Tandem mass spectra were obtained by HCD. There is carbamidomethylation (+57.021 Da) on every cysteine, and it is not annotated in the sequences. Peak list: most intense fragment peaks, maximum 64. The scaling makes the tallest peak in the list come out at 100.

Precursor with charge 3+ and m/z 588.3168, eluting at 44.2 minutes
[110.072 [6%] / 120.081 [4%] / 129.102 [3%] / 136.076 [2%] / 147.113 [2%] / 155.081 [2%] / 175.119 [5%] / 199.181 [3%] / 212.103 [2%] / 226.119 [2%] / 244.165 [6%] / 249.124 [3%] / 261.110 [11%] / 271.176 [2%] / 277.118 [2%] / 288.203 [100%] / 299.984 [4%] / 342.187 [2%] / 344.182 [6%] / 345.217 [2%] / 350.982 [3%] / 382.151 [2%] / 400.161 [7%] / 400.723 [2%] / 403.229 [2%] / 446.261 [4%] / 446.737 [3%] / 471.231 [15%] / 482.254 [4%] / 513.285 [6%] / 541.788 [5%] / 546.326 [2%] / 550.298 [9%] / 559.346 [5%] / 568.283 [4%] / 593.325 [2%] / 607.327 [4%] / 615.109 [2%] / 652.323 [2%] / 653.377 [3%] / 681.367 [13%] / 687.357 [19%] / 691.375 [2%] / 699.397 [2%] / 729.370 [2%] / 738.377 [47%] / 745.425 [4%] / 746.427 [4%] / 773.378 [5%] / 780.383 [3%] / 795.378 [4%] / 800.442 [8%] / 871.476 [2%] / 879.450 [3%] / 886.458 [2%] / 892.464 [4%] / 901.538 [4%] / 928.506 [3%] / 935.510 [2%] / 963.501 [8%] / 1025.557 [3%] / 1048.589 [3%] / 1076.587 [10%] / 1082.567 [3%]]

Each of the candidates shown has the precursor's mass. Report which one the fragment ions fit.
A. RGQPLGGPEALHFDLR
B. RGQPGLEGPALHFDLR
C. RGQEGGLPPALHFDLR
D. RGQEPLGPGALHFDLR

Selected: D, RGQEPLGPGALHFDLR. Matched b and y ions stand at 17 for A, 19 for B, 18 for C and 24 for D.

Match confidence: firm
Peak annotations: 110.07 immonium H | 120.08 immonium F | 155.08 int GP | 175.12 y1 | 212.10 int GPG | 226.12 int PGA | 271.18 y2-17 | 288.20 y2 | 342.19 b3 | 344.18 y5^2 | 400.16 int HFD | 400.72 y6^2 | 403.23 y3 | 446.74 b9^2 | 471.23 b4 | 482.25 b10^2 | 513.29 y9^2 | 541.79 y10^2 | 550.30 y4 | 568.28 b5 | 607.33 b12^2 | 653.38 a6 | 681.37 b6 | 687.36 y5 | 729.37 b14-18^2 | 800.44 y6 | 871.48 y7 | 892.46 b9 | 928.51 y8 | 935.51 a10 | 963.50 b10 | 1025.56 y9 | 1048.59 a11 | 1076.59 b11 | 1082.57 y10